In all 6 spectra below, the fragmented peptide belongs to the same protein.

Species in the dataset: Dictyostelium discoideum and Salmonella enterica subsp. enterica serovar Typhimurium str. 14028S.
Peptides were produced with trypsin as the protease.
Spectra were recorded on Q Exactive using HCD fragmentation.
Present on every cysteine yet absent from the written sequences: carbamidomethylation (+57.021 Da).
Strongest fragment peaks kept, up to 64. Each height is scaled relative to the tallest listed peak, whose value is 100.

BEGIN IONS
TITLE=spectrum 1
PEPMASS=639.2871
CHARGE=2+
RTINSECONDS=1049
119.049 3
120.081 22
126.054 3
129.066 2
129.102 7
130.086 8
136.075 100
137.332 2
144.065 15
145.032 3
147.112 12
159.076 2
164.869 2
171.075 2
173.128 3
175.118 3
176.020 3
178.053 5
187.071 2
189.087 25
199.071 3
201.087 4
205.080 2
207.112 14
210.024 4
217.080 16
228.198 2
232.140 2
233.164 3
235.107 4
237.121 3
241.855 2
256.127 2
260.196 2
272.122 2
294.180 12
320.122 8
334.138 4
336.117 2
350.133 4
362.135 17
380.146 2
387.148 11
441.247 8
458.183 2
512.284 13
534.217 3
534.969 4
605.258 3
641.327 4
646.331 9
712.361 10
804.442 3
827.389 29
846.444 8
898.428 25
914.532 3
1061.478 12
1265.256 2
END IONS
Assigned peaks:
120.081,Imm-F
129.102,y1-H2O
130.086,y1-NH3
136.075,Imm-Y
147.112,y1
159.076,int AD-CO
187.071,int AD
189.087,a2
199.071,b2-H2O
201.087,int AE
207.112,int YA-CO
217.080,b2
235.107,int YA
272.122,int AEA
294.180,y2
350.133,int YAD
362.135,b3-H2O
380.146,b3
387.148,int ADAE
441.247,y3
512.284,y4
641.327,y5
712.361,y6
827.389,y7
898.428,y8
1061.478,y9
Proposed sequence: DTYADAEAFFK
ID confidence: 99%

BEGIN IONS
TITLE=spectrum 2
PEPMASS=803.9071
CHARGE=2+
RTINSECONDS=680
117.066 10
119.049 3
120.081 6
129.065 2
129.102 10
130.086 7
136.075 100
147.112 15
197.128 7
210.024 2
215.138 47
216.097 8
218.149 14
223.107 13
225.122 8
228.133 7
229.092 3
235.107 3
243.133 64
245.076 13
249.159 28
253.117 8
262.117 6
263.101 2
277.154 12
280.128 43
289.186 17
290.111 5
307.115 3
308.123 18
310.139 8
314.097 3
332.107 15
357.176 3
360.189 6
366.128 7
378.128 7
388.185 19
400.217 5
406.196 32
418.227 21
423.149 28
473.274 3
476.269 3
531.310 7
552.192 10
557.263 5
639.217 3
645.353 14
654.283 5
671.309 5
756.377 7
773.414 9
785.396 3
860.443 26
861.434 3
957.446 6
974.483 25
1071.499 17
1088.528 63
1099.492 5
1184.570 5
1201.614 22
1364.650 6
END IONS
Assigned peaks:
129.102,y1-H2O
130.086,y1-NH3
136.075,Imm-Y
147.112,y1
215.138,a2
216.097,int SQ
218.149,y2
225.122,b2-H2O
228.133,int IN
229.092,int NN
243.133,b2
249.159,int LY-CO
277.154,int LY
289.186,y3
357.176,int NIE
388.185,b3-H2O
400.217,y4-H2O
406.196,b3
418.227,y4
531.310,y5
645.353,y6
773.414,y7
860.443,y8
974.483,y9
1071.499,y10-NH3
1088.528,y10
1201.614,y11
Proposed sequence: ELYINNSQNIEAAK
ID confidence: 99%

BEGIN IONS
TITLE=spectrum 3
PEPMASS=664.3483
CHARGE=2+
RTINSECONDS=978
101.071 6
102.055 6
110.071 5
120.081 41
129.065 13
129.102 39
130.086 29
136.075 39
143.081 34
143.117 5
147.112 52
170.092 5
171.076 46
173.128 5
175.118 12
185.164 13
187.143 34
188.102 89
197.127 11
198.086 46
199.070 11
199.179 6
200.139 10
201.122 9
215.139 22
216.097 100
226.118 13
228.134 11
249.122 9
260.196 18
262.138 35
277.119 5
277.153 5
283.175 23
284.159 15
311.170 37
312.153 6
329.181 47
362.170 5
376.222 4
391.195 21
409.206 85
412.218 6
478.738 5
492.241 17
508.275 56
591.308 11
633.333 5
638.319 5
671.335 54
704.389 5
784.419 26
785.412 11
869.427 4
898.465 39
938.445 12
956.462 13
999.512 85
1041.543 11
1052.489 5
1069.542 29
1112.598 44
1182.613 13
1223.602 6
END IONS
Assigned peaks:
120.081,Imm-F
129.102,y1-H2O
130.086,y1-NH3
136.075,Imm-Y
147.112,y1
187.143,int TL-CO
188.102,a2
197.127,int TL-H2O
198.086,b2-H2O
199.070,b2-NH3
200.139,int NL-CO
215.139,int TL
216.097,b2
228.134,int NL
262.138,y2
277.153,int LY
311.170,b3-H2O
312.153,b3-NH3
329.181,b3
362.170,int VFD
376.222,int LYV
391.195,y3-H2O
409.206,y3
412.218,b4-H2O
492.241,int TNLY
508.275,y4
671.335,y5
784.419,y6
898.465,y7
999.512,y8
1112.598,y9
Proposed sequence: NTLTNLYVFDK
ID confidence: 99%

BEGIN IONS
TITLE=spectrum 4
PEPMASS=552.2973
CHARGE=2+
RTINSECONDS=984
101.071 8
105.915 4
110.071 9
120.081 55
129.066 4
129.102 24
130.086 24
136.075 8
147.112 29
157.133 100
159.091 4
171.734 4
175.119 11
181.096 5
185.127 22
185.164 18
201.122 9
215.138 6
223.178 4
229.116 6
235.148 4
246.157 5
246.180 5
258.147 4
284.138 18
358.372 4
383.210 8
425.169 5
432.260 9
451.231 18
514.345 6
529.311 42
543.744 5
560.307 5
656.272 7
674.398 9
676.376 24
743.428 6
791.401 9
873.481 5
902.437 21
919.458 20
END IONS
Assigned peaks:
101.071,Imm-Q
120.081,Imm-F
129.102,y1-H2O
130.086,y1-NH3
147.112,y1
157.133,a2
159.091,Imm-W
185.127,b2
246.180,y2
284.138,int PW
432.260,y3
451.231,y7-H2O 2+
529.311,y4
676.376,y5
791.401,y6
902.437,y7-NH3
919.458,y7
Proposed sequence: AIQDFPWVK
ID confidence: 99%

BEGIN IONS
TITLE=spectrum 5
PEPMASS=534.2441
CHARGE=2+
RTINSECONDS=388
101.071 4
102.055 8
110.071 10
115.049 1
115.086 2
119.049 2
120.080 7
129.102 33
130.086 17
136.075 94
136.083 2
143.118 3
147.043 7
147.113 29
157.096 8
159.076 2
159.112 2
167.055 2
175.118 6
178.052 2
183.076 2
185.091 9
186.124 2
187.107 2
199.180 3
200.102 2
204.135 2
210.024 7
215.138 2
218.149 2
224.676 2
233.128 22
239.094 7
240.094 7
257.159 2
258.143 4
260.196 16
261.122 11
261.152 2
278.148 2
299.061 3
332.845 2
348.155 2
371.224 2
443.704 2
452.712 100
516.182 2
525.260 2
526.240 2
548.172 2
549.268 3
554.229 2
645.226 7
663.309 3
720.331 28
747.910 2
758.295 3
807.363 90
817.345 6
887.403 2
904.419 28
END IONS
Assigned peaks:
102.055,Imm-E
129.102,y1-H2O
130.086,y1-NH3
136.075,Imm-Y
147.113,y1
157.096,int PS-CO
185.091,int PS
233.128,a2
260.196,y2
261.122,b2
348.155,b3
371.224,y3-H2O
443.704,y8-H2O 2+
452.712,y8 2+
516.182,int PSGNC
549.268,y4
645.226,int PSGNCE
663.309,y5
720.331,y6
807.363,y7
904.419,y8
Proposed sequence: YPSGNCELK
ID confidence: 99%

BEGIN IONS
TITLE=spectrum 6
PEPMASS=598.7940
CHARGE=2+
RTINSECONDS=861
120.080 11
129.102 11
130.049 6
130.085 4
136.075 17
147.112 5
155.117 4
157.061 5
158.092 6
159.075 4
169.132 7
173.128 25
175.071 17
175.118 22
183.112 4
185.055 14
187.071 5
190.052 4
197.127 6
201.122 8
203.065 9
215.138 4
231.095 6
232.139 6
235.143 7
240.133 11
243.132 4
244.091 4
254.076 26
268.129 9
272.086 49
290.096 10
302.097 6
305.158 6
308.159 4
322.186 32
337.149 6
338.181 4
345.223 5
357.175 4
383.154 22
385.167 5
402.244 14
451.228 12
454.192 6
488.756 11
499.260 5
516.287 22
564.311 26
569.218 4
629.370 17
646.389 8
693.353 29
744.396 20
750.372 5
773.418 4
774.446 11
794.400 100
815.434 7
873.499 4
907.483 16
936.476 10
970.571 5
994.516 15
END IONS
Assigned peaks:
120.080,Imm-F
158.092,y1-NH3
173.128,int SI-CO
175.071,a2
175.118,y1
183.112,int SI-H2O
185.055,b2-H2O
197.127,int IT-H2O
201.122,int SI
203.065,b2
215.138,int IT
231.095,int TE
243.132,int EI
272.086,b3-H2O
290.096,b3
305.158,y2-NH3
322.186,y2
385.167,b4-H2O
451.228,y3
488.756,y8-H2O 2+
564.311,y4
693.353,y5
794.400,y6
907.483,y7
994.516,y8
Proposed sequence: DSSITEIEFR
ID confidence: 99%

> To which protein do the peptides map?
TPR repeat-containing protein DDB_G0287407 (DDB_G0287407, Q54KD0, Dictyostelium discoideum).